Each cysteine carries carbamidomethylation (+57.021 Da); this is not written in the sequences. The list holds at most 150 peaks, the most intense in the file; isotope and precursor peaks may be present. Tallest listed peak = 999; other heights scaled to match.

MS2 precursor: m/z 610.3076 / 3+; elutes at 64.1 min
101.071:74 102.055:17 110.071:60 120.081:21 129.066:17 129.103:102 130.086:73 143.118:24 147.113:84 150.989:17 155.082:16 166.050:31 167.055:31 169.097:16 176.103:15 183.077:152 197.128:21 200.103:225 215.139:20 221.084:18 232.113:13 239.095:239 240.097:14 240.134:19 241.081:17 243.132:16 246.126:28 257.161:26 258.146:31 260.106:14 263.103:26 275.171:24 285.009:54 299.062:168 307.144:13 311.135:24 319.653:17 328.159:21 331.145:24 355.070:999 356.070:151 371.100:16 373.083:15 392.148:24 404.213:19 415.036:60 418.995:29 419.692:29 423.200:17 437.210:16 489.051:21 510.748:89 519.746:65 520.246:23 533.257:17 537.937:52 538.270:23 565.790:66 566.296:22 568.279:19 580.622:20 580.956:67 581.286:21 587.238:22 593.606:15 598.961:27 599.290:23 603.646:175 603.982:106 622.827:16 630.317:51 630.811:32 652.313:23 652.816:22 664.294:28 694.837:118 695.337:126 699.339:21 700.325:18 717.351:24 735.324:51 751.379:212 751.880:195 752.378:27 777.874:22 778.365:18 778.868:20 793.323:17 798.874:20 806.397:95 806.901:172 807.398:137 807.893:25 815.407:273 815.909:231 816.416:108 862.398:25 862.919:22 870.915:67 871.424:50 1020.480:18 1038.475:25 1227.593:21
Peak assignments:
- 147.113: y1
- 275.171: y2
- 404.213: y3
- 533.257: y4
- 565.790: y9^2+
- 630.317: y10^2+
- 694.837: y11^2+
- 751.379: y12^2+
- 815.407: y13^2+
- 200.103: b2
- 328.159: b3
- 777.874: b13^2+
- 129.103: y1-H2O
- 130.086: y1-NH3
- 257.161: y2-H2O
- 258.146: y2-NH3
- 806.397: y13-H2O^2+
- 806.901: y13-NH3^2+
- 183.077: b2-NH3
- 311.135: b3-NH3
- 101.071: Q immonium
- 102.055: E immonium
- 566.296: y9^2+ isotope
- 695.337: y11^2+ isotope
- 751.880: y12^2+ isotope
- 752.378: y12^2+ 2nd isotope
- 807.398: y13-NH3^2+ isotope
- 807.893: y13-NH3^2+ 2nd isotope
- 815.909: y13^2+ isotope
- 816.416: y13^2+ 2nd isotope
Proposed sequence: AQQLEEARLQEEEQK [almost certain]
Formula: C75H125N23O30; Error: +2.6 ppm; Share of listed intensity explained: 43%; Protein match: Targeting protein for Xklp2 (TPX2, Q9ULW0); Position in protein: 686-700; Species: Homo sapiens; Order taken from the database: A1-Q2, A7-E11

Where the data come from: The origin of the sample is Homo sapiens. Recorded for this sample: material: colorectal tissue, microdissected cells (FFPE); clinical group: normal mucosa. Digest: trypsin. Fragmented using HCD.